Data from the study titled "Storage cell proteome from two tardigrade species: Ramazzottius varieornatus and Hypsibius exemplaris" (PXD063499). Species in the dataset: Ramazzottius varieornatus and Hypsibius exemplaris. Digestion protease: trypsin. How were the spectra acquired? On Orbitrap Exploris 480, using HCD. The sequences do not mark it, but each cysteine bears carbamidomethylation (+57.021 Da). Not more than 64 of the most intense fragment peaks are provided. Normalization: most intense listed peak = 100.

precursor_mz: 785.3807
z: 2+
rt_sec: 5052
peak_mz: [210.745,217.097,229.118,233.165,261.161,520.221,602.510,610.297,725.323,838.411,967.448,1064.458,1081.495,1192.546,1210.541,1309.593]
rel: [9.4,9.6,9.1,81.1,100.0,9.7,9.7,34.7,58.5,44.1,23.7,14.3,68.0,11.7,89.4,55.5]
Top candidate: FLVENEIDAYNSR [0.99]
Monoisotopic mass: 1568.7471 Da
Error: -0.2 ppm
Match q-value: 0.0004
Protein's organism: Hypsibius exemplaris
Neutral mass: 1568.747 Da
Interpreted peaks: y5 (610.297); y6 (725.323); y7 (838.411); y8 (967.448); y9 (1081.495); y10 (1210.541); y11 (1309.593); b2 (261.161); y9-NH3 (1064.458); a2 (233.165); internal-VE (229.118)